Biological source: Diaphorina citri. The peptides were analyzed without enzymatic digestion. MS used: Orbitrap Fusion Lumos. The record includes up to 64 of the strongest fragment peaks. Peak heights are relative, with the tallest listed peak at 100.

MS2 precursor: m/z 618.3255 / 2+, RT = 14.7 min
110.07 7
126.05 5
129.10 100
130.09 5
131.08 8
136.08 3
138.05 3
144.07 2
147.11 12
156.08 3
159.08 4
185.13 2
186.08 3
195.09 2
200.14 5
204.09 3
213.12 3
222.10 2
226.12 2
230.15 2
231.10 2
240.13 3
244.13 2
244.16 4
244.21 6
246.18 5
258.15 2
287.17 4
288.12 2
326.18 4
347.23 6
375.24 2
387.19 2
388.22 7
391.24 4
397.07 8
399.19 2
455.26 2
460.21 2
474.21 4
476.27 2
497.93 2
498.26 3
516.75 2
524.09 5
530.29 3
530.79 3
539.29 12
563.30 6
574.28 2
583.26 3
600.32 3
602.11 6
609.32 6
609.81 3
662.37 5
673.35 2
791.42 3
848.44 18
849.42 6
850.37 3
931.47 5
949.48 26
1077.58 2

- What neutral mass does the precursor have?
  (m/z − 1.00728) × 2 = 1234.636 Da.

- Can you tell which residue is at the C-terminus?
  K, that is, lysine.

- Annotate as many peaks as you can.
  y1 (147.11) | y2 (246.18) | y3 (347.23) | y4 (476.27) | y5 (563.30) | y6 (662.37) | y7 (791.42) | y8 (848.44) | y9 (949.48) | y10 (1077.58) | y10(2+) (539.29) | b2 (159.08) | b3 (287.17) | b4 (388.22) | b6 (574.28) | b7 (673.35) | y1-H2O (129.10) | y1-NH3 (130.09) | y9-H2O (931.47) | y10-H2O(2+) (530.29) | a2 (131.08) | parent-H2O(2+) (609.32) | parent-NH3(2+) (609.81) | int TGE (288.12) | int TGEV (387.19) | y10-H2O(2+) M+1 (530.79)

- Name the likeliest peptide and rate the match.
  SAKTGEVSETVK
Certainty: 0.99